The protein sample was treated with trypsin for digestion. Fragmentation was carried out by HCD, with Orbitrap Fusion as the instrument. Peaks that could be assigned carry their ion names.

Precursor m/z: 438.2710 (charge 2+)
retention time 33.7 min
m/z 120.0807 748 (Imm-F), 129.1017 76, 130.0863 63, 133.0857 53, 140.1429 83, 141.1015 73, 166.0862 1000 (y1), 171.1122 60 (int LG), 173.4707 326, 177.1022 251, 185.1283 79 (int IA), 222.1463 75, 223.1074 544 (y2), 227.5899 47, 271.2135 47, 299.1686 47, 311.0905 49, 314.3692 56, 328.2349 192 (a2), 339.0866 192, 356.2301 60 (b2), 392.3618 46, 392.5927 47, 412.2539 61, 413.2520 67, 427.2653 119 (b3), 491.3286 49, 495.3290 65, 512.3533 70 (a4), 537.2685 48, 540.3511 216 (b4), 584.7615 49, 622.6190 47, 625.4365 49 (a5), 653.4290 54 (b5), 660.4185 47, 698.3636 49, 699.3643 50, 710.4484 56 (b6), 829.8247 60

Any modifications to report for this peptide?
Modified: yes (a diglycine remnant of ubiquitin on K1).

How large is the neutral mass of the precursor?
Neutral mass = 2 × (m/z − 1.00728) = 874.527 Da.

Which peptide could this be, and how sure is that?
K[+114.0429]IAILGF
ID confidence: confident, 98%

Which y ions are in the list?
y1 and y2.